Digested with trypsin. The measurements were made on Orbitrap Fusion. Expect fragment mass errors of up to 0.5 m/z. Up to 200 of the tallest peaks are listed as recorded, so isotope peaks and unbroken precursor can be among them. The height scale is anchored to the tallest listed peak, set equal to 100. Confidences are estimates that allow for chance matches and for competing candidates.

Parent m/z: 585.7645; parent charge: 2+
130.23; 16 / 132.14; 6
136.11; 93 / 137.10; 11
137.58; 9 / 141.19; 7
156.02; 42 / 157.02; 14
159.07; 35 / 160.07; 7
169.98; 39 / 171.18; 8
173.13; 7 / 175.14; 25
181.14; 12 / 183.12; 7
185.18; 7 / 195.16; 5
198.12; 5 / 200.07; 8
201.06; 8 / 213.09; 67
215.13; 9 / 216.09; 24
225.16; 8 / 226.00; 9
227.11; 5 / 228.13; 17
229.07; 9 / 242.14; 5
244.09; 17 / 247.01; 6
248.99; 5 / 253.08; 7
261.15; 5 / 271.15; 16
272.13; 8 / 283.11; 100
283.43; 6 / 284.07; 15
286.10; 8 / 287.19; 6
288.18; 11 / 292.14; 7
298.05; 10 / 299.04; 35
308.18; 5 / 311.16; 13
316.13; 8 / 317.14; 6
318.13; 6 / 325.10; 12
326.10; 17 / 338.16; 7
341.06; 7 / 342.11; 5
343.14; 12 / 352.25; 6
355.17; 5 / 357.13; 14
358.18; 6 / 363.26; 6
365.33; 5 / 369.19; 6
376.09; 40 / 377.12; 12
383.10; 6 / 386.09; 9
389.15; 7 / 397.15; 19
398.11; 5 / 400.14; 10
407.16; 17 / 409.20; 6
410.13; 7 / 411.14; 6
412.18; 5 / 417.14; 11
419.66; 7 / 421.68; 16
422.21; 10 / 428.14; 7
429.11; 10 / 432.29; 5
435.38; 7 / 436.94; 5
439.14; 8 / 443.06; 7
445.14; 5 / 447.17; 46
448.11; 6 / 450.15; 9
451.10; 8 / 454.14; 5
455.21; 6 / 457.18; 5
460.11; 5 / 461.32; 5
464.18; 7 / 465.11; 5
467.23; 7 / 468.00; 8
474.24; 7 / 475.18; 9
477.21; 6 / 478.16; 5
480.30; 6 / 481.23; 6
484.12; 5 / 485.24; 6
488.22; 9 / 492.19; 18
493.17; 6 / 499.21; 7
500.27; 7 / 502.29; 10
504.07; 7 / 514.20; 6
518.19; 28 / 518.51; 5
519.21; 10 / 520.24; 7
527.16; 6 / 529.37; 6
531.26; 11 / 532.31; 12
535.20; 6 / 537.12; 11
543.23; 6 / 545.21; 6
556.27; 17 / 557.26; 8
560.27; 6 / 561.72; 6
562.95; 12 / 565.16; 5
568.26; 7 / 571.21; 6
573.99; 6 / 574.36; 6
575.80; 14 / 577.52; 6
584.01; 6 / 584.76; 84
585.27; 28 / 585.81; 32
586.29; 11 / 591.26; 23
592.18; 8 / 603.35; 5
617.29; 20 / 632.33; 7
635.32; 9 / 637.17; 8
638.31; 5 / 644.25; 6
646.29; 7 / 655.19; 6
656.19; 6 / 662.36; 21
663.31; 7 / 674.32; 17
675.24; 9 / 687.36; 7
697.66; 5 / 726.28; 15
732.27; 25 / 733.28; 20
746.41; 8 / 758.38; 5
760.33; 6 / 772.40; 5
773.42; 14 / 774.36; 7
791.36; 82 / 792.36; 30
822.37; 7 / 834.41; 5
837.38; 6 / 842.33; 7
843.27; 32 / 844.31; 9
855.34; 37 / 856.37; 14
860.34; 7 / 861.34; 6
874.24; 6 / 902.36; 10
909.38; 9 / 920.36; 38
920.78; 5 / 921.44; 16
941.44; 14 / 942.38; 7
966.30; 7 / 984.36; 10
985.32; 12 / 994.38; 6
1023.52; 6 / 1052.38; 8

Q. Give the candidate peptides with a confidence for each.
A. FYQDVAAYGH
Match probability: 0.99

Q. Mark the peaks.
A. 136.11 imm Y; 156.02 y1; 213.09 y2; 283.11 a2; 311.16 b2; 376.09 y3; 377.12 y3 M+1; 429.11 y4-H2O; 439.14 b3; 447.17 y4; 448.11 y4 M+1; 518.19 y5; 537.12 b4-NH3; 617.29 y6; 732.27 y7; 842.33 y8-H2O; 860.34 y8

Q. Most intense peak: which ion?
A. m/z 283.11 represents a2, namely the first 2 residues (FY), charge 1+, minus CO.

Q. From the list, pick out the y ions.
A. y1, y2, y3, y4, y5, y6, y7 and y8.